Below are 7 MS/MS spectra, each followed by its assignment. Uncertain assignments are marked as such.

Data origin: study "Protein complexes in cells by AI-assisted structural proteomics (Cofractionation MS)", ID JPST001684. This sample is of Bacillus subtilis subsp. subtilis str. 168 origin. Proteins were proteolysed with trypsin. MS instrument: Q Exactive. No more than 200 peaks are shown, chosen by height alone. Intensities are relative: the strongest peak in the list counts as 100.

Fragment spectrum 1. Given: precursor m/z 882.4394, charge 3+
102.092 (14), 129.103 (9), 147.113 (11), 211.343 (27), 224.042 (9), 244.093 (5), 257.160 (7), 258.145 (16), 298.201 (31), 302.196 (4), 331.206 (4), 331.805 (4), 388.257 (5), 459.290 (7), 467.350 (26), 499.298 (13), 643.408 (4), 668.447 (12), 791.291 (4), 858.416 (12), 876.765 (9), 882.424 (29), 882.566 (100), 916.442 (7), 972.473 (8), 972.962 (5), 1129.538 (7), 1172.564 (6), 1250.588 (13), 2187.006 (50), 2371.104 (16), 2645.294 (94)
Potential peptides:
  RQAAAYIRNEVANEENNQDALQK	0.90
Matched intensity: 45%
Observed mass: 2644.296 Da
Order taken from the database: R1-E15, Q18-D19
Ions assigned:
ion	m/z
y1-H2O	129.103
y1	147.113
y2-H2O	257.160
y2-NH3	258.145
y3	388.257
y4	459.290
b15++	858.416
parent-NH3+++	876.765
b17++	972.473
b20++	1129.538
y21-NH3++	1172.564
b19	2187.006
b21	2371.104
parent	2645.294

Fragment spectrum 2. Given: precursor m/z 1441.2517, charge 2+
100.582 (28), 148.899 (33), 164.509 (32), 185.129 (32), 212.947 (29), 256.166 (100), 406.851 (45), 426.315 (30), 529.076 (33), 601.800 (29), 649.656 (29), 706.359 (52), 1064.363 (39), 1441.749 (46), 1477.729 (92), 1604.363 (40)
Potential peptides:
  ALAIGGTAVGTGINAHPEFGELVSEEITK	0.60
  other	0.40
Observed mass: 2880.489 Da
Ions assigned:
ion	m/z
b2	185.129
b3	256.166
y6	706.359
y13	1477.729

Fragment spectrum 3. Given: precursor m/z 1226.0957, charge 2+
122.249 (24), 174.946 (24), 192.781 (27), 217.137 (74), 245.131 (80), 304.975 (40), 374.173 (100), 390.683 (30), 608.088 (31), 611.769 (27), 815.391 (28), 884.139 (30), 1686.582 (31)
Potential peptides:
  MLELDNVELEFEEEALSEIAK	0.60
  other	0.40
Observed mass: 2450.177 Da
Ions assigned:
ion	m/z
a2	217.137
b2	245.131
b3	374.173
b7	815.391

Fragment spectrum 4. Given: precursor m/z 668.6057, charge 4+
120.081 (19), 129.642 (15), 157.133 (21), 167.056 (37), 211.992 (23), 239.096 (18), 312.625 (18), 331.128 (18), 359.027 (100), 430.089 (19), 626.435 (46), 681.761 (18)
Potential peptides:
  ALTNDPDILLMDEAFSALDPLIRK	0.60
  other	0.40
Observed mass: 2670.394 Da
Ions assigned:
ion	m/z
imm F	120.081
a2	157.133
y5	626.435

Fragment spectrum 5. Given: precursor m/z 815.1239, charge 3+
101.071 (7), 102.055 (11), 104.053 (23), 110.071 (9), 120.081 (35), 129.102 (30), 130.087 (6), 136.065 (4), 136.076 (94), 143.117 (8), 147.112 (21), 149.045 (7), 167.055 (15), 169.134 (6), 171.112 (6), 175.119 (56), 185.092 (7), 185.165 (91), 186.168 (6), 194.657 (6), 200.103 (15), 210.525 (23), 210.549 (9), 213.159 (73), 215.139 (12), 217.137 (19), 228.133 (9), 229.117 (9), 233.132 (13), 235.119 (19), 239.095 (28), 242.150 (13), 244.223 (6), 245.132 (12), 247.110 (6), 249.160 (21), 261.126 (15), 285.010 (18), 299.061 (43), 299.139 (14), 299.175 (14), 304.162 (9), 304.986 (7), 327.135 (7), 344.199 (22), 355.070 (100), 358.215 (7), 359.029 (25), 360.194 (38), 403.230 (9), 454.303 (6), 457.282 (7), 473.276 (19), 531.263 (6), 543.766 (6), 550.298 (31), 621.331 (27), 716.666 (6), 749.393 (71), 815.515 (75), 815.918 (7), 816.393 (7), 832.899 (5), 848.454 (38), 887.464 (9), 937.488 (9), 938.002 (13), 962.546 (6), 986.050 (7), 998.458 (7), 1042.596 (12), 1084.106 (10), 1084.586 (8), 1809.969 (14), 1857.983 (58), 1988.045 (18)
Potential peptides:
  LVM(ox)LLTNAPSIRDVLLFPQMR	0.90
Matched intensity: 29%
Observed mass: 2442.350 Da
Order taken from the database: L1-V2, T6-F17, P18-M20
Ions assigned:
ion	m/z
imm Q	101.071
imm M	104.053
imm F	120.081
y1	175.119
a2	185.165
a2 M+1	186.168
b2	213.159
internal LFP	358.215
b3	360.194
b4	473.276
y4	531.263
y7-NH3	887.464
y17++	986.050
y18++	1042.596
y16	1857.983

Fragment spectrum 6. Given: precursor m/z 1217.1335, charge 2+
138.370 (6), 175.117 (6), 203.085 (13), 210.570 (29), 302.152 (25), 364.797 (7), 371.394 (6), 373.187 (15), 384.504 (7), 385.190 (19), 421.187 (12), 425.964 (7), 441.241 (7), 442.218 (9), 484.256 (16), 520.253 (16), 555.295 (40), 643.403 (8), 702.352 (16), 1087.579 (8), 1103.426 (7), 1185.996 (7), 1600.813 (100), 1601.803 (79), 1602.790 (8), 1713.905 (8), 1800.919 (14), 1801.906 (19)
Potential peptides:
  MAVAFISIPSVDDSELDELIIR	0.90
Matched intensity: 45%
Observed mass: 2432.252 Da
Order taken from the database: M1-A2, P9-D13, S14-D17, E18-I21
Ions assigned:
ion	m/z
y1	175.117
b2	203.085
b3	302.152
b4	373.187
b5	520.253
y5	643.403
b7-H2O	702.352
y9	1087.579
y14	1600.813
y15	1713.905
y16	1800.919

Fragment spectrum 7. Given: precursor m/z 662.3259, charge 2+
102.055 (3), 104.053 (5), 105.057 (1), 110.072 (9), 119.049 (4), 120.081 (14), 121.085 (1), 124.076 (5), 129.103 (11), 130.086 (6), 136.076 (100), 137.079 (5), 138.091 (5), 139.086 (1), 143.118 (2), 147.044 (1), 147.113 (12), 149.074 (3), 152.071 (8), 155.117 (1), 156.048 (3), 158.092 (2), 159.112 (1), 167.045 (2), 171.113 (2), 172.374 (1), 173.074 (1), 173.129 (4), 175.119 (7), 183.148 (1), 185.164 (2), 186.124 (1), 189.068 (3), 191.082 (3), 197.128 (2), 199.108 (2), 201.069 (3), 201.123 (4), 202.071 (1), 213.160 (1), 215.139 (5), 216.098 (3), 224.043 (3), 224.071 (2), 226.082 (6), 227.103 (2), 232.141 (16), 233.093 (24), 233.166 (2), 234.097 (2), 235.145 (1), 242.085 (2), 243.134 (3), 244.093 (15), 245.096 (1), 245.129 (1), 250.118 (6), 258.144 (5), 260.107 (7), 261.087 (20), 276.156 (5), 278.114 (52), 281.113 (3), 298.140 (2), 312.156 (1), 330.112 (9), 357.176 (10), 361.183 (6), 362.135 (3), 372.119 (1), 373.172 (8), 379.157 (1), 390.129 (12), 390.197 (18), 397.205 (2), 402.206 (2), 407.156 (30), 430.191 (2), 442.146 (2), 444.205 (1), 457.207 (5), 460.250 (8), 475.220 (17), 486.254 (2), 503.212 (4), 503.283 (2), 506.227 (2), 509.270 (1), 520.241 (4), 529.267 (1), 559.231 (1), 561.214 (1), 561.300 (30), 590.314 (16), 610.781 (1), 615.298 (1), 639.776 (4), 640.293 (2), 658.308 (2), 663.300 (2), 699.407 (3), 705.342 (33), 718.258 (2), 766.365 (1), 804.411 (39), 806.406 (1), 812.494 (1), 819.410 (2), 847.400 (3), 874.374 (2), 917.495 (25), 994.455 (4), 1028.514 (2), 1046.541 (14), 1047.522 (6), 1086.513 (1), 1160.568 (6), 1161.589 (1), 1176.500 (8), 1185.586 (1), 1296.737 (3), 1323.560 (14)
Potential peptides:
  YNELVDSLNEK	0.99
Matched intensity: 60%
Observed mass: 1322.637 Da
Order taken from the database: Y1-N2
Ions assigned:
ion	m/z
imm E	102.055
y1-H2O	129.103
y1-NH3	130.086
imm Y	136.076
imm Y M+1	137.079
y1	147.113
internal SL-CO	173.129
internal LV-CO	185.164
internal SL	201.123
internal LV	213.160
internal EL-CO	215.139
internal NE-CO	216.098
internal NE-H2O	226.082
internal EL	243.134
internal NE	244.093
internal NE M+1	245.096
a2	250.118
y2-H2O	258.144
b2-NH3	261.087
y2	276.156
b2	278.114
internal NEL	357.176
y3-NH3	373.172
a3	379.157
b3-NH3	390.129
y3	390.197
b3	407.156
internal DSLN	430.191
y4-NH3	486.254
b4-NH3	503.212
y4	503.283
b4	520.241
y5	590.314
y6	705.342
y7	804.411
y8	917.495
y9	1046.541